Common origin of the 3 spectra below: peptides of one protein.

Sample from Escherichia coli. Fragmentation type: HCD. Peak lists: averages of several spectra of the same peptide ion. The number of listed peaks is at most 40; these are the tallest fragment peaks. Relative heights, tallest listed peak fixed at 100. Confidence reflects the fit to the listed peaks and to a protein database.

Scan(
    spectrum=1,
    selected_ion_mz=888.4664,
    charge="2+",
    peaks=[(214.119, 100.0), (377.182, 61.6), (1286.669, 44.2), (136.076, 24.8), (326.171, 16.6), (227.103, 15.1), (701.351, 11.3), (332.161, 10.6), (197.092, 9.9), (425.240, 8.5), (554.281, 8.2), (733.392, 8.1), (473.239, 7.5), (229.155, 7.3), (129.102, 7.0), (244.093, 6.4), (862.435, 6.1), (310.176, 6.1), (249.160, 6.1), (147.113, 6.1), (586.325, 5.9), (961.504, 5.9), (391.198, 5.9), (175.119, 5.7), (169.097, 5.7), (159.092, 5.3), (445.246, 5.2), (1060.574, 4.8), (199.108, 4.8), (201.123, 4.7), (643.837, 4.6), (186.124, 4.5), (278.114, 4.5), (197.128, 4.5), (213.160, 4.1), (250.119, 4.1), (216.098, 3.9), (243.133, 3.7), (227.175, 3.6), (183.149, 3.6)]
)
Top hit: VNYLPEVVEFLYYK
Chance of being right: 99%
Fragment annotation:
214.119 → b_2
377.182 → b_3
1286.669 → y_10
136.076 → immonium Y
326.171 → int(PEV)
227.103 → int(PE)
701.351 → int(PEVVEF)
197.092 → b_2-17
425.240 → int(PEVV)
554.281 → int(PEVVE)
733.392 → y_5
473.239 → y_3
129.102 → y_1-18
862.435 → y_6
310.176 → y_2
147.113 → y_1
586.325 → y_4
961.504 → y_7
391.198 → int(NYL)
1060.574 → y_8
199.108 → int(PE-28)
643.837 → y_10^2
186.124 → a_2
278.114 → int(NY)
250.119 → int(NY-28)

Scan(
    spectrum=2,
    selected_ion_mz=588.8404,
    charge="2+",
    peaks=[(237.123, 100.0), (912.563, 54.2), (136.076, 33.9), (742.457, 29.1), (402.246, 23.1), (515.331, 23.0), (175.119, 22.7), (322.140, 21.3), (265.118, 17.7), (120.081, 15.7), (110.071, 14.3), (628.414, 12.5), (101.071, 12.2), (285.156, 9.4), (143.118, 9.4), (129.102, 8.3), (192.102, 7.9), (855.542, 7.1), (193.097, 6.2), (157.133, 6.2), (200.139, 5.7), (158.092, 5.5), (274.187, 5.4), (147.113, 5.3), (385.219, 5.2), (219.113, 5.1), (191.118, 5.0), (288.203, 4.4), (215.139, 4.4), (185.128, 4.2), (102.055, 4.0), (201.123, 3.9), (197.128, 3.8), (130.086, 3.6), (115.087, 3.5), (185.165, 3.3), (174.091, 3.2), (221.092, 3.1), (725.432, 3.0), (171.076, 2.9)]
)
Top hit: TYGLNLIGGIR
Chance of being right: 99%
Fragment annotation:
237.123 → a_2
912.563 → y_9
136.076 → immonium Y
742.457 → y_7
402.246 → y_4
515.331 → y_5
175.119 → y_1
322.140 → b_3
265.118 → b_2
628.414 → y_6
285.156 → int(GLN)
855.542 → y_8
193.097 → int(YG-28)
158.092 → y_1-17
385.219 → y_4-17
288.203 → y_2
221.092 → int(YG)
725.432 → y_7-17

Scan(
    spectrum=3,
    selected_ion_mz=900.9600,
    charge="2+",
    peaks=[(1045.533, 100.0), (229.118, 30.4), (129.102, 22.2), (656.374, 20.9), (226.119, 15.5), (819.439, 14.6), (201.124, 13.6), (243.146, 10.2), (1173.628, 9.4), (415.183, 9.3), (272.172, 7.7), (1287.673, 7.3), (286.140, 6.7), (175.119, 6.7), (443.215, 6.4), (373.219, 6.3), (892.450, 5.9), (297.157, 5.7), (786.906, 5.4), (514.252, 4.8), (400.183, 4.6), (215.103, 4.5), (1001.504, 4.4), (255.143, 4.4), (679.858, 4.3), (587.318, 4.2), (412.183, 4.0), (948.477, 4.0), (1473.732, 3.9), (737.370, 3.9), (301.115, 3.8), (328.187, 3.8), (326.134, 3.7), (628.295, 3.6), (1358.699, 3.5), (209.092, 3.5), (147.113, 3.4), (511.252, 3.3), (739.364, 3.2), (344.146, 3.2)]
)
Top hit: VEVDANKPEYPSVTPR
Chance of being right: 99%
Fragment annotation:
1045.533 → y_9
229.118 → b_2
656.374 → y_6
819.439 → y_7
201.124 → a_2
243.146 → int(NK)
1173.628 → y_10
415.183 → int(EVDA)
272.172 → y_2
1287.673 → y_11
286.140 → int(VDA)
175.119 → y_1
443.215 → b_4
373.219 → y_3
892.450 → parent-17^2
786.906 → y_14^2
514.252 → b_5
400.183 → int(VDAN)
215.103 → int(VD)
255.143 → y_2-17
679.858 → y_12^2
587.318 → y_10^2
948.477 → y_8
1473.732 → y_13
737.370 → y_13^2
301.115 → int(DAN)
328.187 → b_3
326.134 → int(EVD-18)
628.295 → b_6
1358.699 → y_12
739.364 → b_7-17
344.146 → int(EVD)

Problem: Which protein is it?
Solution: Formate hydrogenlyase subunit 5 (hycE, P16431).

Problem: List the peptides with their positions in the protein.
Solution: VNYLPEVVEFLYYK (39-52), VEVDANKPEYPSVTPR (92-107), TYGLNLIGGIR (324-334).

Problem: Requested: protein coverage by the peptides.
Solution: 7% of the sequence (41 out of 569 residues).